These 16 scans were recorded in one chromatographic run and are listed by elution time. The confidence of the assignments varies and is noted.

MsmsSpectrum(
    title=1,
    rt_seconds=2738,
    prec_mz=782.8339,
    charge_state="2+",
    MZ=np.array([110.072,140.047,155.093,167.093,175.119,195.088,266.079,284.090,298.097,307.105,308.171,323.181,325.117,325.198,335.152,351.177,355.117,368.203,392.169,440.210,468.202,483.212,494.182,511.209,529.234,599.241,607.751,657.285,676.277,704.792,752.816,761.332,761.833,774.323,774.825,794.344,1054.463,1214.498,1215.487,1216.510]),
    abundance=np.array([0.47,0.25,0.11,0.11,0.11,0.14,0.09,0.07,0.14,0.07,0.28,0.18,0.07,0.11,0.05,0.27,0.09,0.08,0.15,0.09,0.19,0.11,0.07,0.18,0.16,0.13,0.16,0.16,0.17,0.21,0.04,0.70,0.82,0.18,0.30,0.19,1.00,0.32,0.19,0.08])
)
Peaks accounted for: 175.119 = y1 +R | 335.152 = y2 +C(+57.02) | 392.169 = y3 +G | 529.234 = y4 +H | 657.285 = y5 +Q | 794.344 = y6 +H | 1054.463 = y8 +PY | 1214.498 = y9 +C(+57.02) | 607.751 = y9++ | 676.277 = y10++ +H | 704.792 = y11++ +G | 351.177 = b3 +(+43.01)-LGH | 511.209 = b4 +C(+57.02) | 599.241 = y9-NH3++ | 323.181 = a3 | 483.212 = a4 | 774.323 = prec-NH3++ | 167.093 = int GH-CO | 195.088 = int GH | 298.097 = int HC(+57.02) | 355.117 = int GHC(+57.02) | 110.072 = imm(H) | 774.825 = prec-NH3++ M+1
Matches: {"(+43.01)-LGHC(+57.02)PYHQHGC(+57.02)R": "highly likely"}
Molecular formula: C64H93N25O18S2; Calculated mass: 1563.6572 Da; Intensity explained: 60%; Bonds covered: 10 of 11

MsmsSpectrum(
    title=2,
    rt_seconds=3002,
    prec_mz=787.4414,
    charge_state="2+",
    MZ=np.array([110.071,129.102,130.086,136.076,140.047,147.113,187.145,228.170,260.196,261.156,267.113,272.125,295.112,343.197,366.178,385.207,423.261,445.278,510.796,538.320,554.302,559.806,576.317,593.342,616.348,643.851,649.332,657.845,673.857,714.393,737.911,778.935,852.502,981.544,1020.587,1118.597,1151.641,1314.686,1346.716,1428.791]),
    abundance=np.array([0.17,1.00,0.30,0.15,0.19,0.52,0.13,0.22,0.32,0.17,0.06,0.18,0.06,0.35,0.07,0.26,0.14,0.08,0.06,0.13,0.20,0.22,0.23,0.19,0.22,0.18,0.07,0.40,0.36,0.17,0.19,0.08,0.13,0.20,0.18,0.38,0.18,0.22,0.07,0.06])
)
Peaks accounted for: 147.113 = y1 +K | 260.196 = y2 +I | 423.261 = y3 +Y | 554.302 = y4 +M | 852.502 = y6 +K(+57.02)I | 981.544 = y7 +E | 1118.597 = y8 +H | 559.806 = y8++ | 616.348 = y9++ +I | 1346.716 = y10 +D | 673.857 = y10++ | 737.911 = y11++ +K | 228.170 = b2 +VK | 343.197 = b3 +D | 593.342 = b5 +IH | 1020.587 = b8 +EK(+57.02)I | 510.796 = b8++ | 576.317 = b9++ +M | 1314.686 = b10 +Y | 657.845 = b10++ | 714.393 = b11++ +I | 129.102 = y1-H2O | 130.086 = y1-NH3 | 649.332 = b10-NH3++ | 778.935 = prec-NH3++ | 295.112 = int MY | 366.178 = int DIH | 110.071 = imm(H) | 136.076 = imm(Y)
Matches: {"VKDIHEK(+57.02)IMYIK": "more likely than not"}

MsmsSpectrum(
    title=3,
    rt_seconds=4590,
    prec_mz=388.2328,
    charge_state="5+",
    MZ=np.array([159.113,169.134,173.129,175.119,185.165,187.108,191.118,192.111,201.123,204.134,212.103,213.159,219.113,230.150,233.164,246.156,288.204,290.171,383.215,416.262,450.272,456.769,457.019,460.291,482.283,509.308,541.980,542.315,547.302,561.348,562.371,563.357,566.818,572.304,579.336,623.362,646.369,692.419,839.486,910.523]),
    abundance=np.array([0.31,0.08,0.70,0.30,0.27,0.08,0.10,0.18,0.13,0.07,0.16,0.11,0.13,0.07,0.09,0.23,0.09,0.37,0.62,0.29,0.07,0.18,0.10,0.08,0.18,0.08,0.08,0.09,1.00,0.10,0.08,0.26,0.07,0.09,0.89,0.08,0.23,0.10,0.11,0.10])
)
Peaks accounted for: 175.119 = y1 +R | 246.156 = y2 +A | 383.215 = y3 +H | 192.111 = y3++ | 482.283 = y4 +V | 579.336 = y5 +P | 290.171 = y5++ | 692.419 = y6 +L | 839.486 = y7 +F | 910.523 = y8 +A | 541.980 = y14+++ | 201.123 = b2 +IS | 623.362 = b11++ | 173.129 = a2 | 191.118 = int AF-CO | 219.113 = int AF | 230.150 = int TK | 460.291 = int KAFL | 542.315 = y14+++ M+1
Matches: {"ISIKQN(+0.98)ITKAFLPVHAR": "about even", "ISIKQ(+0.98)NITKAFLPVHAR": "about even"}
These differ only in where the modification sits.

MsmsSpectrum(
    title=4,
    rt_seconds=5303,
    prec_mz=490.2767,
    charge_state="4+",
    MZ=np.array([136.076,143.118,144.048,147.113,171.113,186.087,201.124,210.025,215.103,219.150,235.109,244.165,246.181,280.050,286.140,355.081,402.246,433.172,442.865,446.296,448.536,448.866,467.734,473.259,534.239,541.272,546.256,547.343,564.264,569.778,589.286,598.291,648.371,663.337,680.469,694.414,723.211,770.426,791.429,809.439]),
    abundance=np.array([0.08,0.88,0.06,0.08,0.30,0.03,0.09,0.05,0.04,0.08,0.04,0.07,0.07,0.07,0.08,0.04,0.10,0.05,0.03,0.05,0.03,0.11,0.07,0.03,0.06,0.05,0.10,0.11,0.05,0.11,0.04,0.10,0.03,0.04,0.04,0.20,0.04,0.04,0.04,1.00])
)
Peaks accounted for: 402.246 = y4 | 171.113 = b2 +GI | 143.118 = a2
Matches: {"GIFVAFVHKDSPAALGGLR picked at isotope +3": "less likely"}

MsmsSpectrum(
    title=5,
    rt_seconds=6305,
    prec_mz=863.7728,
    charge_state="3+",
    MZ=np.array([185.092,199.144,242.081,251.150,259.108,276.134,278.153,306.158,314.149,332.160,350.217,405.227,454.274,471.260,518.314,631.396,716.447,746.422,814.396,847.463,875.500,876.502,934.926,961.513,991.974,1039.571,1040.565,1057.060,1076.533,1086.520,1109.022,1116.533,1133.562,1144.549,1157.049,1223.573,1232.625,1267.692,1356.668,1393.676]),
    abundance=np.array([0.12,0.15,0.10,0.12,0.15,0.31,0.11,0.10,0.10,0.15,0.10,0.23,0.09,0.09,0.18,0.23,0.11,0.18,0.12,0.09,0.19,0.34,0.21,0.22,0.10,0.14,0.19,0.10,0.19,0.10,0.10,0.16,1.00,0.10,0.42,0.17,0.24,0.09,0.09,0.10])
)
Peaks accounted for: 306.158 = y2 +MR | 405.227 = y3 +V | 518.314 = y4 +I | 631.396 = y5 +L | 746.422 = y6 +D | 847.463 = y7 +T | 961.513 = y8 +N | 1076.533 = y9 +D | 1133.562 = y10 +G | 1232.625 = y11 +V | 716.447 = b7 | 251.150 = y4-NH3++ | 1116.533 = y10-NH3 | 1109.022 = y20-H2O++
Matches: {"AAPIIHLGATSC(+57.02)YVGDNTDLIVMR picked at isotope +2": "highly likely"}
Molecular formula: C112H183N31O35S2; Calculated mass: 2586.2934 Da; Intensity explained: 44%; Bonds covered: 11 of 23

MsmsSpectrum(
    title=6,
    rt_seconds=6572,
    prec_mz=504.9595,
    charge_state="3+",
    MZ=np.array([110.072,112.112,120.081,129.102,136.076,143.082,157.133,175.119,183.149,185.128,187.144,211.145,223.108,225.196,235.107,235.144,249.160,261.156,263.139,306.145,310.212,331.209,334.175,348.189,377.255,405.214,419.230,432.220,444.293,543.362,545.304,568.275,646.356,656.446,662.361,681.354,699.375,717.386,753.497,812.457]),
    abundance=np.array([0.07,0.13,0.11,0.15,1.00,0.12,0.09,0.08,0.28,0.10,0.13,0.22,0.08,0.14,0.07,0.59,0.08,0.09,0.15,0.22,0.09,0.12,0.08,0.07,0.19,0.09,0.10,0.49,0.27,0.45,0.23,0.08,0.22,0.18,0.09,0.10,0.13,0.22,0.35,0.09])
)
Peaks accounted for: 175.119 = y1 +R | 331.209 = y3 +VG | 444.293 = y4 +I | 543.362 = y5 +V | 656.446 = y6 +L | 753.497 = y7 +P | 377.255 = y7++ | 185.128 = b2 +LA | 157.133 = a2 | 310.212 = int VPL
Matches: {"LAADTMGVPLVIVGR picked at isotope +1": "almost certain"}
Molecular formula: C67H118N18O19S; Calculated mass: 1510.8541 Da; Intensity explained: 26%; Bonds covered: 7 of 14

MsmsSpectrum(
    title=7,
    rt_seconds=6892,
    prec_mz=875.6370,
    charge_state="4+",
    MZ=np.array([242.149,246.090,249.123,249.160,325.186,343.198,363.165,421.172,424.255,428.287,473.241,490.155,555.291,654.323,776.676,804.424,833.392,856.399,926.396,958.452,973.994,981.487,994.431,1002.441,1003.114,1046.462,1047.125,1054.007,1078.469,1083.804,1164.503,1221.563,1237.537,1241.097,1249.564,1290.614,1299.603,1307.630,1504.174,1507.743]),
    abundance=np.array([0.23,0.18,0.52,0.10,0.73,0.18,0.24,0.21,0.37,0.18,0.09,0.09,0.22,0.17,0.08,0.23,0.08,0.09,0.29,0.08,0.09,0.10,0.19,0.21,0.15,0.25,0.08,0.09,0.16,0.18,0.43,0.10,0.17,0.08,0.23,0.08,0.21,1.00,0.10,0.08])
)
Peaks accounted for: 555.291 = y4 | 856.399 = y6 +WD | 1237.537 = y9 +SYM | 994.431 = y15++ | 1164.503 = y18++ +PKD | 776.676 = y18+++ | 1249.564 = y20++ +GL | 1083.804 = y26+++ | 249.123 = b2 +TF | 363.165 = b3 +N
Matches: {"TFNMDEYVGLPKDHPESYHSYMWDNFFK picked at isotope +2": "highly likely"}
Molecular formula: C162H217N37O47S2; Calculated mass: 3496.5169 Da; Intensity explained: 28%; Bonds covered: 8 of 27

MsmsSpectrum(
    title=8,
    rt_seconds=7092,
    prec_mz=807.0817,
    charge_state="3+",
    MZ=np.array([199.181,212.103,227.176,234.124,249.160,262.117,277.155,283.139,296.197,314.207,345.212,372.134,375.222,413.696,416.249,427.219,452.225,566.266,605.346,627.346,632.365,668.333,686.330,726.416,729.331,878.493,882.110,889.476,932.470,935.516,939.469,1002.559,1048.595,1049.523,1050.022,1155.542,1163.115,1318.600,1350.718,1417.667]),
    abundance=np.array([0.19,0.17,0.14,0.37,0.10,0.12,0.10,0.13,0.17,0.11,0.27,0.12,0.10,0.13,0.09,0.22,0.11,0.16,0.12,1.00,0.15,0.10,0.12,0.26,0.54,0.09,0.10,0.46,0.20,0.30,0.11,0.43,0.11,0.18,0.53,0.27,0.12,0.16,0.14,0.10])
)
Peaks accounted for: 345.212 = y3 +PTK | 416.249 = y4 +A | 627.346 = y6 +PN | 726.416 = y7 +V | 889.476 = y8 +Y | 1002.559 = y9 +L | 452.225 = b4 | 566.266 = b5 +N | 729.331 = b6 +Y | 413.696 = b7++ +P | 939.469 = b8 +L | 1155.542 = b10 +TD | 1318.600 = b11 +Y | 1417.667 = b12 +V | 212.103 = int PN | 249.160 = int LY-CO | 277.155 = int LY | 283.139 = int PNA | 427.219 = int PLTD
Matches: {"(+43.01)-HTAVNYPLTDYVLYVPNAPTK": "about even"}

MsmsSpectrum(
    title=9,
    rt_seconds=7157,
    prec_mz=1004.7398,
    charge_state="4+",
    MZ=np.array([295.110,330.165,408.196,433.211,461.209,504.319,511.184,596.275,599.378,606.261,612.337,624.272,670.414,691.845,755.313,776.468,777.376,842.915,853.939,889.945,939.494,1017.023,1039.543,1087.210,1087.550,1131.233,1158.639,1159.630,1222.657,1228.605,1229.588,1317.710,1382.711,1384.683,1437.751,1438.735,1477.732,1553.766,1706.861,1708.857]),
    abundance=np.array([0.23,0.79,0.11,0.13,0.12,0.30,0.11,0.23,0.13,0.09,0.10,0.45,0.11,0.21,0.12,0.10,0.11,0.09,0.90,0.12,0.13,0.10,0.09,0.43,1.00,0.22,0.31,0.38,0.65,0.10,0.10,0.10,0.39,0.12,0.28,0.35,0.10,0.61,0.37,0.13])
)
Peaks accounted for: 504.319 = y4 | 776.468 = y7 +SGK | 1222.657 = y10 +PWY | 1382.711 = y11 +C(+57.02) | 691.845 = y11++ | 1706.861 = y14 +PQV | 853.939 = y14++ | 1087.210 = y29+++ | 330.165 = b3 +TDI | 461.209 = b4 +M | 624.272 = b5 +Y | 755.313 = b6 +M | 606.261 = b5-H2O | 433.211 = a4 | 596.275 = a5 | 295.110 = int MY | 408.196 = int IMY | 1087.550 = y29+++ M+1
Matches: {"TDIMYMPC(+57.02)SGLTGANLKEPLDPQVC(+57.02)PWYSGKPFLK picked at isotope +2": "highly likely"}
Molecular formula: C181H277N43O52S4; Calculated mass: 4012.9236 Da; Intensity explained: 63%; Bonds covered: 9 of 34

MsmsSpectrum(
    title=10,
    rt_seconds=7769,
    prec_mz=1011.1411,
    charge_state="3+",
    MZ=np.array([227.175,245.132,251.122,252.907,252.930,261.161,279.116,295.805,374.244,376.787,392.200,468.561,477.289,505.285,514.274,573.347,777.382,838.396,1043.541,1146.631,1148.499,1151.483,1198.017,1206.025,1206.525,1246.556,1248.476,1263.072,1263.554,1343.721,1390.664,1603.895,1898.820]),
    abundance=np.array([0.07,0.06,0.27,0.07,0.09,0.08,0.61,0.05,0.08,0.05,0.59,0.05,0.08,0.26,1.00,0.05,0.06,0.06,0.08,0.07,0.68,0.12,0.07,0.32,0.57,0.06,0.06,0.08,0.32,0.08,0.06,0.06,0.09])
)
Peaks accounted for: 514.274 = y4 | 1148.499 = y10 | 1206.025 = y20++ | 279.116 = b2 +MF | 392.200 = b3 +I | 505.285 = b4 +L | 251.122 = a2 | 477.289 = a4 | 227.175 = int IL | 261.161 = int FI | 374.244 = int FIL | 1206.525 = y20++ M+1
Matches: {"MFILIPSNC(+57.02)FWDDKIPGSDYDPQNR picked at isotope +3": "highly likely"}
Molecular formula: C136H198N34O41S2; Calculated mass: 3027.3895 Da; Intensity explained: 73%; Bonds covered: 6 of 24

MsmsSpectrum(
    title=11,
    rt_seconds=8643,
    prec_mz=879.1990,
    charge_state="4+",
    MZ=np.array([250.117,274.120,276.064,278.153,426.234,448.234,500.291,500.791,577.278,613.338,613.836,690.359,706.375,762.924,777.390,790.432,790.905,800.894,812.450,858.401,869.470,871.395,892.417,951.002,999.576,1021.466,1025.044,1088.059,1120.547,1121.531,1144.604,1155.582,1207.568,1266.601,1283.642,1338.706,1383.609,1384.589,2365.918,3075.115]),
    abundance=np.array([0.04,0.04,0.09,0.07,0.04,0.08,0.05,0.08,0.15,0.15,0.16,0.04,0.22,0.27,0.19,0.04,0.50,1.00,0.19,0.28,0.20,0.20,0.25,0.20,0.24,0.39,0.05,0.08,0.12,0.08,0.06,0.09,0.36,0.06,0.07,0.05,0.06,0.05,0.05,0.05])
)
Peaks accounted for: 448.234 = y3 +C(+57.02)LR | 577.278 = y4 +E | 690.359 = y5 +L | 777.390 = y6 +S | 892.417 = y7 +D | 1021.466 = y8 +E | 1120.547 = y9 +V | 1207.568 = y10 +S | 999.576 = b9 | 500.291 = b9++ | 613.338 = b11++ +PE | 706.375 = b12++ +W | 762.924 = b13++ +L | 812.450 = b14++ +V | 869.470 = b15++ +N | 951.002 = b16++ +Y | 1088.059 = b19-NH3++ | 1144.604 = b20-NH3++ | 500.791 = b9++ M+1 | 613.836 = b11++ M+1
Matches: {"AIVHTHLLNPEWLVNYFGSLSVEDSLEC(+57.02)LR picked at isotope +2": "almost certain"}
Molecular formula: C159H243N41O47S; Calculated mass: 3510.7606 Da; Intensity explained: 54%; Bonds covered: 15 of 29

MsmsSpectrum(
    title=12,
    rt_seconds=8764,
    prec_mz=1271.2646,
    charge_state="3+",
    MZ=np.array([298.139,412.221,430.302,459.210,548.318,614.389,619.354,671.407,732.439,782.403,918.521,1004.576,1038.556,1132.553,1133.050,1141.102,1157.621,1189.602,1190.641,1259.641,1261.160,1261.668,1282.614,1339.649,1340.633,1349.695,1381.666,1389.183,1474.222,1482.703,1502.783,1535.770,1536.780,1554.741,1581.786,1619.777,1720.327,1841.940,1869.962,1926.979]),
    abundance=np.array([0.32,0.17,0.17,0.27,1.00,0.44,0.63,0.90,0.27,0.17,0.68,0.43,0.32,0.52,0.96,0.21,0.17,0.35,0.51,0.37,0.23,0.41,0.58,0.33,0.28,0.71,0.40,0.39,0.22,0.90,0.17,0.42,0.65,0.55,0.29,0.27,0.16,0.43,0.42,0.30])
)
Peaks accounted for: 548.318 = y4 | 619.354 = y5 +A | 732.439 = y6 +L | 918.521 = y7 +W | 1381.666 = y11 | 1482.703 = y12 +T | 1581.786 = y13 +V | 1133.050 = y19++ | 1189.602 = y20++ +L | 1282.614 = y22++ +GE | 1554.741 = y27++ | 1720.327 = y30++ +SLM | 459.210 = b4 | 1132.553 = b10
Matches: {"LEESLMC(+57.02)GLVDGELPN(+0.98)DKDLVTSC(+57.02)TDWLAPYLR picked at isotope +1": "highly likely"}
Molecular formula: C165H260N40O57S3; Calculated mass: 3809.7838 Da; Intensity explained: 45%; Bonds covered: 14 of 32

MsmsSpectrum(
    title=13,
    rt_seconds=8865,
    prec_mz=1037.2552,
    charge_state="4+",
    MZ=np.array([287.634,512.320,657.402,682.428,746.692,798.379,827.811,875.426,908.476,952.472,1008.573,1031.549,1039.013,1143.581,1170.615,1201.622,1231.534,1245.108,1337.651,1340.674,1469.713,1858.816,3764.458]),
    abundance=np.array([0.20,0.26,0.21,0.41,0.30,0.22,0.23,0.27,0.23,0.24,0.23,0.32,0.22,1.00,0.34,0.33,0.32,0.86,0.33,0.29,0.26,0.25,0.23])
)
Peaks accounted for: 908.476 = y16++ | 1143.581 = y20++ | 1337.651 = y23++ +WSD | 512.320 = b4 | 682.428 = b6 +LG | 1008.573 = b9 +PTQ | 1340.674 = b12 +C(+57.02)GD | 1469.713 = b13 +E
Matches: {"IRLELGPTQC(+57.02)GDEWSDPELMALLDAELVHQFGNNFK picked at isotope +3": "about even"}

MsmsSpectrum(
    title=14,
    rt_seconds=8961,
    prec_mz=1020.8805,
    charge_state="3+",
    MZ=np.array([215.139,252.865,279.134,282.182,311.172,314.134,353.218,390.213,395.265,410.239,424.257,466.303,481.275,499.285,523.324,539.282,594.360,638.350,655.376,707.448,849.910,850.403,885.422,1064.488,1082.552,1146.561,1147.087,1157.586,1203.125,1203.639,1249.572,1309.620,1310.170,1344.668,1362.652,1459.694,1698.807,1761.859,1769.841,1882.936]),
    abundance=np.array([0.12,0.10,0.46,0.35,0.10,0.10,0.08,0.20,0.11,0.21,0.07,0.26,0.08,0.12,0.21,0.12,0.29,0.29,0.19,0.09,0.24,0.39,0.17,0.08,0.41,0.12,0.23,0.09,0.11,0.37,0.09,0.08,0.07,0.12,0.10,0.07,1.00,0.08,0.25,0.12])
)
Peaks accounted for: 390.213 = y3 +GWK | 1698.807 = y14 | 849.910 = y14++ | 1769.841 = y15 +A | 885.422 = y15++ | 1882.936 = y16 +L | 1082.552 = y19++ +PAL | 1203.125 = y22++ +LGA | 655.376 = b7 | 353.218 = b4-H2O | 424.257 = b5-H2O | 539.282 = b6-NH3 | 638.350 = b7-NH3 | 215.139 = int LT | 282.182 = int PAL | 395.265 = int PALL | 466.303 = int PALLA
Matches: {"GVLTANVLGAPALLAPGQFMHTLYAYGWK picked at isotope +1": "about even"}

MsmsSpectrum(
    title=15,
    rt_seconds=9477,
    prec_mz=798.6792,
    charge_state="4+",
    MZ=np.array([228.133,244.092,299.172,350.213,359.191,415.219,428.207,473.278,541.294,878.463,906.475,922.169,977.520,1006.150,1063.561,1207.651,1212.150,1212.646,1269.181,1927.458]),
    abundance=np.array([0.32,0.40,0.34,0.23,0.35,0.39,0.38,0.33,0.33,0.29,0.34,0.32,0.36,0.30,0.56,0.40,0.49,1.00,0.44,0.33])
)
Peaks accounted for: 878.463 = y7 | 977.520 = y8 +V | 1207.651 = y10 +TE | 906.475 = y15++ | 1212.150 = y21++ | 299.172 = b3 +LAN | 428.207 = b4 +E | 541.294 = b5 +L | 1212.646 = y21++ M+1
Matches: {"LANELNIAQVLAELKEYATEVDVDFVRK picked at isotope +1": "about even", "LANELNIAQ(+0.98)VLAELKEYATEVDVDFVRK": "less likely"}
Deamidation and a 13C precursor both add about 1 Da.

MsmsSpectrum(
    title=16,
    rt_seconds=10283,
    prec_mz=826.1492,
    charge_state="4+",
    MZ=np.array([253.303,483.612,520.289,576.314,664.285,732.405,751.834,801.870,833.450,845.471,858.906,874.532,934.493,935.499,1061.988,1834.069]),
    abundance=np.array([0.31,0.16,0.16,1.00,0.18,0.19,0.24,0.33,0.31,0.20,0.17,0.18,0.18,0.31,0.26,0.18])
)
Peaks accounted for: 576.314 = y5 | 833.450 = y8 +GSL | 934.493 = y9 +T | 751.834 = b13++ | 935.499 = y9 M+1
Matches: {"RGHSQAADWWSYGVLMFEMLTGSLPFQGK picked at isotope +2": "about even"}

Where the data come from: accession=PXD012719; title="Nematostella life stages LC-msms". The sample under study is from Nematostella vectensis. Proteolysis: trypsin. Precursors were fragmented using HCD; instrument: Q Exactive.